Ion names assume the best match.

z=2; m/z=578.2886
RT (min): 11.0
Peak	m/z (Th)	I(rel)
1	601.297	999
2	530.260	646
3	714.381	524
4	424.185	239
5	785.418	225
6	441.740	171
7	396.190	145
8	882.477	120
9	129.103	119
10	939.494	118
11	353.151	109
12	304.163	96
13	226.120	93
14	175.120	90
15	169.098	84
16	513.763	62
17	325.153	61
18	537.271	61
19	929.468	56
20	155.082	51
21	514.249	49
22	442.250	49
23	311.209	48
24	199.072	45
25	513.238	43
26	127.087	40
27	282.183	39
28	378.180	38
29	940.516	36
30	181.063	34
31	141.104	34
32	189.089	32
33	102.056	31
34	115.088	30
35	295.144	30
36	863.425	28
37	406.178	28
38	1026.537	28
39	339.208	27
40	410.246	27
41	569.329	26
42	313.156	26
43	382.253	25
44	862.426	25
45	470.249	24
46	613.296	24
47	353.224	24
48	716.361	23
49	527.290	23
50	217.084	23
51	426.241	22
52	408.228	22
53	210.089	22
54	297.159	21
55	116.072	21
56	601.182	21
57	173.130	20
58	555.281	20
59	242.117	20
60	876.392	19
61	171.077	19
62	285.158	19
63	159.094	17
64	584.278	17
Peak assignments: 175.120 = y1; 304.163 = y2; 530.260 = y4; 601.297 = y5; 714.381 = y6; 785.418 = y7; 882.477 = y8; 441.740 = y8++; 939.494 = y9; 470.249 = y9++; 513.763 = y10++; 217.084 = b2; 555.281 = b6; 513.238 = y4-NH3; 199.072 = b2-H2O; 353.151 = b4-H2O; 424.185 = b5-H2O; 537.271 = b6-H2O; 102.056 = a1; 189.089 = a2; 127.087 = int(GP-CO); 141.104 = int(PA-CO); 155.082 = int(GP); 169.098 = int(PA); 226.120 = int(GPA); 242.117 = int(SGP); 282.183 = int(PAL)
Proposed peptides:
1. ESGPALAPEER: very strong
Formula: C48H78N14O19
Error: +5.1 ppm
Explained intensity: 76%
Bonds covered: 9 of 10
Source protein: Arginine biosynthesis bifunctional protein ArgJ (argJ, A0A8S0XAR5)
Position in protein: 170-180
Neutral mass: 1154.563 Da
Order taken from the database: P8-E9

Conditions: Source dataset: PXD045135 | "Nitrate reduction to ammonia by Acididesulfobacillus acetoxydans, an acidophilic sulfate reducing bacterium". Species: Acididesulfobacillus acetoxydans. Experimental condition: strain: DSM 29876; material: cells; medium: anoxic basal medium with glycerol and yeast extract; time: mid-exponential phase; treatment: sulfate as electron acceptor (20 mM sulfate). Proteins were subjected to digestion with trypsin. Fragmentation by HCD; spectra measured on Orbitrap Exploris 480.